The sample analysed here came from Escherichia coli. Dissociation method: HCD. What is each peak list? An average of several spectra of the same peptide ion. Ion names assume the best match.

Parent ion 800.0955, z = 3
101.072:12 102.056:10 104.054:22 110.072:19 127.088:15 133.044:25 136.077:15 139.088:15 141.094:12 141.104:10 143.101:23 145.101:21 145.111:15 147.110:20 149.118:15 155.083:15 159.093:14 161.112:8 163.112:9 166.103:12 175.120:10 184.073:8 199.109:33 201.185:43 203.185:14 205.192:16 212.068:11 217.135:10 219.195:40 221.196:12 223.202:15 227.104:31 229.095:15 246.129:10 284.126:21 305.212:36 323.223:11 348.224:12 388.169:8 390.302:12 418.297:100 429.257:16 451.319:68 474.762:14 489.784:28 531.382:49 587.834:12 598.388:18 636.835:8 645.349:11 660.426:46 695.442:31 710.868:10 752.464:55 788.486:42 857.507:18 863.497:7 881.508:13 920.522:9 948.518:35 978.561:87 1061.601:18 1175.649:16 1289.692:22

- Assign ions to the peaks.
  101.072 is immonium Q; 102.056 is immonium E; 104.054 is immonium M; 127.088 is internal GP-CO; 133.044 is immonium C(cam); 155.083 is internal GP; 199.109 is internal PE-CO; 227.104 is internal PE; 229.095 is internal NN; 284.126 is internal PEG; 305.212 is cleaved tag; 348.224 is y3²⁺; 388.169 is internal C[Carbamidomethyl]LN; 390.302 is a1; 418.297 is b1; 451.319 is y1; 489.784 is y6²⁺; 531.382 is b2; 598.388 is y2; 660.426 is b3; 695.442 is y3; 752.464 is y4; 788.486 is b4; 863.497 is y5-H2O; 881.508 is y5; 920.522 is a5; 948.518 is b5; 978.561 is y6; 1061.601 is b6; 1175.649 is b7; 1289.692 is b8

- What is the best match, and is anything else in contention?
  [iTRAQ8plex]-ILEQC[Carbamidomethyl]LNNMPEGPFK[iTRAQ8plex] [0.99]